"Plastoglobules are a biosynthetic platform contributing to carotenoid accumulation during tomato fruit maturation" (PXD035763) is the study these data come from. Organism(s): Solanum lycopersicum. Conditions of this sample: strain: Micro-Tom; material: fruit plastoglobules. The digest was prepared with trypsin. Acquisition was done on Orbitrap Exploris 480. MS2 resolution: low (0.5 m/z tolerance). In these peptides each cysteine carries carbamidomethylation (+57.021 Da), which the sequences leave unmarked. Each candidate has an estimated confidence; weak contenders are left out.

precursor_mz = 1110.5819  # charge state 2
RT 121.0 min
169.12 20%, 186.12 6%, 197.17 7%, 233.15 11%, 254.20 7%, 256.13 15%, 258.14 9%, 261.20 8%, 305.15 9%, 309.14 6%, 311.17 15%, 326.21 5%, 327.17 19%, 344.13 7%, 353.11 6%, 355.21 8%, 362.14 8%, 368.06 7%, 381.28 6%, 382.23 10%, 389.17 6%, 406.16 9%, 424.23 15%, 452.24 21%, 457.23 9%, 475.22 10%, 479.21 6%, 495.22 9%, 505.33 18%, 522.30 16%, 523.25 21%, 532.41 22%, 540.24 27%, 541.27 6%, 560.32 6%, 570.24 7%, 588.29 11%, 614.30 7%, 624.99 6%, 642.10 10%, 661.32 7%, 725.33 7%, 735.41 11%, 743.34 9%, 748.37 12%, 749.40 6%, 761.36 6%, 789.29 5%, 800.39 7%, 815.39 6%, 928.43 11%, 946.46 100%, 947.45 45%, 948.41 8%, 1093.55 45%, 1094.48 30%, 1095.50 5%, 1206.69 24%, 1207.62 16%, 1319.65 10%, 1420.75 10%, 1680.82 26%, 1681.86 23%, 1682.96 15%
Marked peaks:
mz,ion
186.12,y2-H2O
256.13,b3
305.15,y3
327.17,a4
355.21,b4
452.24,b5-NH3
457.23,y5-H2O
475.22,y5
522.30,b6-H2O
523.25,b6-NH3
532.41,y6
540.24,b6
541.27,b6 isotope
661.32,y7
748.37,y8
749.40,y8 isotope
800.39,b8
928.43,y10-H2O
946.46,y10
947.45,y10 isotope
1093.55,y11
1094.48,y11 isotope
1206.69,y12
1207.62,y12 isotope
1319.65,y13
1420.75,y14
1680.82,y16
1681.86,y16 isotope
Match: TGPVNAPYTLLFPTSEGGLTGK 0.99
PTMs: none | Theoretical neutral mass: 2219.1474 Da | Precursor error: +0.8 ppm | Backbone bonds with an ion: 13 of 21 | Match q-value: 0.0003 | From protein: Linoleate 9S-lipoxygenase A (LOX1.1, P38415) | Position in protein: 831-852 | Observed mass: 2219.149 Da | Order not shown by the fragments: T1-P3, N5-A6, P7-Y8, P13-T14, G18-L19, T20-K22